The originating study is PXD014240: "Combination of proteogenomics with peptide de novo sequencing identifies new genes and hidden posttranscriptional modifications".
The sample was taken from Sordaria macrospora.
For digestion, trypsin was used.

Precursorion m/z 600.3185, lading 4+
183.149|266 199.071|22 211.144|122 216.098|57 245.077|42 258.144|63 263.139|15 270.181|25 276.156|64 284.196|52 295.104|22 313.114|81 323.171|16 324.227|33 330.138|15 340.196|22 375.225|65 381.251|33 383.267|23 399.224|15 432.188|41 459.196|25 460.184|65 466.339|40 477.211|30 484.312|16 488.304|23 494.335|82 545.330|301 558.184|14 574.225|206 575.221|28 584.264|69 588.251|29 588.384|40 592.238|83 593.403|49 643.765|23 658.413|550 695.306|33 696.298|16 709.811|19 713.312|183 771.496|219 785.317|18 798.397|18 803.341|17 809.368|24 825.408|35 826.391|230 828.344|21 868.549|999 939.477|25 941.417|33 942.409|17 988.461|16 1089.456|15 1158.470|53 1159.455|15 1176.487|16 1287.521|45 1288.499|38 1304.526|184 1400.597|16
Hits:
1) QSNFDPNKEDELLPILGLVEK, probability 99%
Chemical formula: C107H172N26O36
Precursor error: +0.9 ppm
Cleavages seen: 14 of 20
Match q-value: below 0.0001
From protein: aspartyl aminopeptidase (SMACR_08078, A0A8S8ZSI8)
Position in protein: 214-234
Taxon: Sordaria macrospora
Measured neutral mass: 2397.245 Da
Order not shown by the fragments: Q1-S2, P6-N7, K8-D10, E20-K21
Ion assignments: 183.149: int. LP-CO, 199.071: b2-NH3, 211.144: int. LP, 216.098: b2, 245.077: int. ED, 258.144: y2-H2O, 270.181: int. GLV, 276.156: y2, 284.196: int. ILG, 313.114: b3-NH3, 324.227: int. LLP, 330.138: b3, 340.196: int. PNK, 375.225: y3, 381.251: int. PILG, 383.267: int. LGLV, 399.224: int. GLVE, 459.196: b4-H2O, 460.184: b4-NH3, 477.211: b4, 488.304: y4, 494.335: int. PILGL, 545.330: y5, 574.225: b5-H2O, 584.264: int. PNKED, 588.251: b10^2+, 592.238: b5, 593.403: int. PILGLV, 643.765: b11-H2O^2+, 658.413: y6, 713.312: int. PNKEDE, 771.496: y7, 785.317: b7-H2O, 803.341: b7, 868.549: y8, 1158.470: b10-NH3, 1287.521: b11-NH3, 1304.526: b11, 1400.597: b12-NH3